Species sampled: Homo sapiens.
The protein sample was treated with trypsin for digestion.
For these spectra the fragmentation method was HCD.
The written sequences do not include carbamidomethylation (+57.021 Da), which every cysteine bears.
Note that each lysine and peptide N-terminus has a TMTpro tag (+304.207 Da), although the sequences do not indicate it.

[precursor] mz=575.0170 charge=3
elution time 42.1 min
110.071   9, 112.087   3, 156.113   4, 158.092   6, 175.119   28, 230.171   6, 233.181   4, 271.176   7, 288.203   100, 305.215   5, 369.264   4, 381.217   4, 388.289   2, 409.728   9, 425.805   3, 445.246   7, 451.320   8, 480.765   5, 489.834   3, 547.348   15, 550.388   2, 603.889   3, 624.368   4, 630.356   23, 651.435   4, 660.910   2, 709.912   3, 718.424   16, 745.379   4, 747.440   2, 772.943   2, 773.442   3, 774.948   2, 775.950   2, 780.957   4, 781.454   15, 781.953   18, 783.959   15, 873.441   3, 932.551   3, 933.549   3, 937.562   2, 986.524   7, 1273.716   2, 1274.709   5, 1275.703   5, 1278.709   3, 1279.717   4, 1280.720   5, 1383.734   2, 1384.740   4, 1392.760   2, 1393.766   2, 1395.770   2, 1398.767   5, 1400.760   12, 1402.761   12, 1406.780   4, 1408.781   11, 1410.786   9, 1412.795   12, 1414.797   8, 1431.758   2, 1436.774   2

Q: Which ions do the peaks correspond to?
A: y(1) = 175.119 | y(2) = 288.203 | y(5) = 630.356 | y(6) = 745.379 | y(7) = 873.441 | y(8) = 986.524 | b(1)++ = 369.264 | b(2)++ = 425.805 | b(3)++ = 489.834 | b(4)++ = 547.348 | b(5)++ = 603.889 | b(6)++ = 660.910 | b(7)++ = 718.424 | y(1)-NH3 = 158.092 | y(2)-NH3 = 271.176 | b(7)-NH3++ = 709.912 | imm R-NH3 = 112.087 | tag ion = 305.215

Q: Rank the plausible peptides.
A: KLQDLNDLR [99%]